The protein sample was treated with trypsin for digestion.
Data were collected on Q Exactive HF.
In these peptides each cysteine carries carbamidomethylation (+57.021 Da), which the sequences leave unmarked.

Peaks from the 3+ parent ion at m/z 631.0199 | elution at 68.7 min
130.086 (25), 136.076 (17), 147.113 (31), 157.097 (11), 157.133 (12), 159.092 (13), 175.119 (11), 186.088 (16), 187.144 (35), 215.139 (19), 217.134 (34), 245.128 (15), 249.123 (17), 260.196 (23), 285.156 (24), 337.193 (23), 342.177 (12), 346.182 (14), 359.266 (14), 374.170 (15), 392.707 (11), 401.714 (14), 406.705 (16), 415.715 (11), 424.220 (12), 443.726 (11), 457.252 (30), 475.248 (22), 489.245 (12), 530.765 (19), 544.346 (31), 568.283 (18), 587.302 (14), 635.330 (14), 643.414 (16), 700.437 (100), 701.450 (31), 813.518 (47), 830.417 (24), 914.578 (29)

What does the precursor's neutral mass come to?
1890.038 Da, calculated as (m/z − 1.00728) × 3.

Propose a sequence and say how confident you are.
DRGKPFEFTIGVGQVIK
Probability: 0.99

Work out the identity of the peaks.
147.113 y(1); 260.196 y(2); 359.266 y(3); 544.346 y(5); 643.414 y(6); 700.437 y(7); 813.518 y(8); 914.578 y(9); 457.252 b(4); 830.417 b(7); 415.715 b(7)^2+; 489.245 b(8)^2+; 130.086 y(1)-NH3; 406.705 b(7)-H2O^2+; 530.765 b(9)-H2O^2+; 587.302 b(10)-H2O^2+; 157.097 int(GV); 186.088 int(GQ); 187.144 int(TI-CO); 215.139 int(TI); 217.134 int(PF-CO); 245.128 int(PF); 249.123 int(FT); 285.156 int(VGQ); 342.177 int(GVGQ); 374.170 int(PFE)

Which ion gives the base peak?
The annotation at m/z 700.437 is y(7), which stands for the last 7 residues (GVGQVIK), charge 1+.

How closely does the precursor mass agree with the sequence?
m/z (calc) = 631.0194; error = +0.8 ppm.

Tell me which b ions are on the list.
b4, b7 and b8.

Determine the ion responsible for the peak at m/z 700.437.
m/z 700.437 is identified as y(7), representing the last 7 residues (GVGQVIK), charge 1+.